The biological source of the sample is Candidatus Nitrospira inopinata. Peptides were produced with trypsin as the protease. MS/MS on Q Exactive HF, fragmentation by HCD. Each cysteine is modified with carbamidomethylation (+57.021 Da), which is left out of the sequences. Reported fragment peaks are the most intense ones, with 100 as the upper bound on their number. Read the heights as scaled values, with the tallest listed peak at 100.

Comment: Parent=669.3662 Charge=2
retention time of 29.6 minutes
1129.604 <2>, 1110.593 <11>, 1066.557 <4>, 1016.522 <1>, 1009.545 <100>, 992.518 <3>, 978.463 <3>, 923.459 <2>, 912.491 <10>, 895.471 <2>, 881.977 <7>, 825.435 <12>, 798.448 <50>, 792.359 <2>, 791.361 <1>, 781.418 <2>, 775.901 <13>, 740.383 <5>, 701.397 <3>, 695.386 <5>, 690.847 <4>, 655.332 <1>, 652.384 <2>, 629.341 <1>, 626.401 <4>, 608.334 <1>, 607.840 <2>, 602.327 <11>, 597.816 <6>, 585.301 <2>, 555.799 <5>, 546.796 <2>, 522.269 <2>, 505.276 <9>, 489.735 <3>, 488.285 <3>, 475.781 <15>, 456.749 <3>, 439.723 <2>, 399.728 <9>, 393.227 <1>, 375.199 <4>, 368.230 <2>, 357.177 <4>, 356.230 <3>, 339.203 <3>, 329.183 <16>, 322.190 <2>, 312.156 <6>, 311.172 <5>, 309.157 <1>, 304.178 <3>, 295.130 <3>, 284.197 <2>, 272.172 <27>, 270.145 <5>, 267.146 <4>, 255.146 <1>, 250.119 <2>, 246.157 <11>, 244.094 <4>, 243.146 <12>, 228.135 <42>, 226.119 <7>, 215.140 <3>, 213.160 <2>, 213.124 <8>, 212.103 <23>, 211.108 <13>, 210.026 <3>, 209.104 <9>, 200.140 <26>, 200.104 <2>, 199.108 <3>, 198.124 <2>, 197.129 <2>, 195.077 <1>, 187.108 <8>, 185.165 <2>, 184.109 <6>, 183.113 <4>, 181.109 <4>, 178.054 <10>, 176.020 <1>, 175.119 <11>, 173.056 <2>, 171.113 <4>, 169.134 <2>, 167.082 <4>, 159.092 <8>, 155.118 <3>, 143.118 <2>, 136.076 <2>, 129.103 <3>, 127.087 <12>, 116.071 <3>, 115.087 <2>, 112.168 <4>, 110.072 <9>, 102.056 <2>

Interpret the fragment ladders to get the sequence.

With m/z 669.3662 and charge 2+, the precursor has a neutral mass of 1336.718 Da.

In the y series, reading runs from the C-terminus and begins at water plus a proton (19.018):
y1 175.119: +156.101 = R
y2 246.157: +71.038 = A
y3 375.199: +129.042 = E
y4 488.285: +113.086 = L/I
y5 602.327: +114.042 = N
y6 701.397: +99.070 = V
y7 798.448: +97.051 = P
y8 912.491: +114.043 = N
y9 1009.545: +97.054 = P
y10 1110.593: +101.048 = T
From the last y ion to the whole peptide (MH+): 227.13 = possibly A + R, or L/I + N, or Q + V (order not shown)

Series: b; read from: N-terminus; start: a proton (1.007):
b2 228.135: +227.128 = possibly A + R, or L/I + N, or Q + V (order not shown)
b3 329.183: +101.048 = T

Partial sequence: [gap 227.128]TPNPVNLEAR. I and L are not distinguished.

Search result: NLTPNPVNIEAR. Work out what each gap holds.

NL accounts for the 227.128 gap (calc. 227.127).
Peptide mass: 1336.710 Da (calculated).

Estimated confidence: 0.99
Assignments: y1 175.12 | y2 246.16 | y3 375.20 | y4 488.29 | y5 602.33 | y6 701.40 | y7 798.45 | y7^2 399.73 | y8 912.49 | y8^2 456.75 | y9 1009.55 | y9^2 505.28 | y10 1110.59 | y10^2 555.80 | b2 228.14 | b3 329.18 | y5-17 585.30 | y7-17 781.42 | y8-17 895.47 | y9-17 992.52 | y10-18^2 546.80 | b2-17 211.11 | b3-18 311.17 | b3-17 312.16 | b5-18 522.27 | a2 200.14 | internal-PV-28 169.13 | internal-TP-28 171.11 | internal-PN-28 184.11 | internal-PV 197.13 | internal-TP 199.11 | internal-PN 212.10 | internal-LT 215.14 | internal-PNP 309.16 | internal-NIE 357.18 | immonium E 102.06